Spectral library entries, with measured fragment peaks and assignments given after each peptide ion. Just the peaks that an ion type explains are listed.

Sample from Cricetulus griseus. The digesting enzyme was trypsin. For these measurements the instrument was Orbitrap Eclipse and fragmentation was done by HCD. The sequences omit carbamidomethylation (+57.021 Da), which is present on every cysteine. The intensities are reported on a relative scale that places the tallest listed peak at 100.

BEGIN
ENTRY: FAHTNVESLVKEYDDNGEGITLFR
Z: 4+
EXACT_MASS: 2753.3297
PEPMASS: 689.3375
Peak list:
(536.318, 100) y4
(706.424, 89) y6
(435.269, 24) y3
(1098.559, 23) b10
(649.401, 21) y5
(875.411, 19) b15^2 M+1
(670.332, 19) b6
(322.186, 17) y2
(874.906, 15) b15^2
(999.492, 15) b9
(215.138, 11) internal IT
(356.171, 10) b3
(835.476, 10) y7
(201.123, 9) internal SL
(799.382, 9) b7
(886.406, 9) b8
(817.408, 8) b14^2
(960.451, 8) b17^2
(571.260, 7) b5
(305.165, 6) y2-NH3
END
Confidence in the match: 99%

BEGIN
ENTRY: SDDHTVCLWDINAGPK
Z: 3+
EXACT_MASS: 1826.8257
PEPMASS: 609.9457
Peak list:
(714.377, 100) y7
(159.091, 95) immonium W
(900.455, 57) y8
(815.295, 34) b7
(599.348, 33) y6
(928.376, 31) b8
(655.268, 22) b6
(486.265, 18) y5
(372.222, 17) y4
(301.188, 15) y3
(244.165, 12) y2
(556.198, 12) b5
(442.220, 11) y8-NH3^2
(354.212, 10) y4-H2O
(538.192, 10) b5-H2O
(637.256, 9) b6-H2O
(1013.526, 8) y9
END
Confidence in the match: 99%

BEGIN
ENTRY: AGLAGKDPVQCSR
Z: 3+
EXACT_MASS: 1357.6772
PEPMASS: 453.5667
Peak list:
(746.360, 100) y6
(175.119, 86) y1
(559.271, 59) y10^2
(550.240, 50) y4
(861.385, 48) y7
(242.149, 28) b3
(372.190, 24) internal AGKD
(523.756, 23) y9^2
(613.326, 18) b7
(301.151, 16) internal GKD
(422.180, 16) y3
(644.331, 13) y12^2
END
Confidence in the match: 99%

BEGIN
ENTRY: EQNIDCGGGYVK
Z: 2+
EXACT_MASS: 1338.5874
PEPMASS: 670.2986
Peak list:
(855.364, 100) y8
(354.140, 48) b3-H2O
(1082.490, 42) y10
(740.337, 37) y7
(240.097, 36) b2-H2O
(968.448, 21) y9
(580.307, 20) y6
(258.108, 18) b2
(147.112, 14) y1
(200.139, 13) internal NI-CO
(372.151, 11) b3
(246.181, 8) y2
(241.078, 6) b2-NH3
(523.284, 6) y5
(837.347, 6) y8-H2O
(466.266, 5) y4
(1065.471, 5) y10-NH3
(228.135, 4) internal NI
(596.772, 4) y11-H2O^2
(409.241, 3) y3
(243.108, 3) internal QN
END
Confidence in the match: 99%

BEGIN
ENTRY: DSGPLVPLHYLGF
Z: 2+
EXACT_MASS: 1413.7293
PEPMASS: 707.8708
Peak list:
(846.450, 100) y7
(624.349, 47) internal PLHYL
(511.267, 39) internal PLHY
(945.520, 25) y8
(470.223, 25) b5
(636.312, 21) y5
(348.203, 20) internal PLH
(569.297, 18) b6
(268.165, 16) internal GPL
(681.367, 15) internal PLHYLG
(185.056, 13) b2-H2O
(541.296, 13) a6
(166.086, 12) y1
(223.107, 11) y2
(357.140, 11) b4
(355.197, 9) internal SGPL
(367.234, 9) internal GPLV
(452.216, 9) b5-H2O
(1079.547, 9) b10
(339.128, 8) b4-H2O
(578.330, 7) y10^2
(242.077, 6) b3-H2O
(414.214, 6) internal LHY
END
Confidence in the match: 99%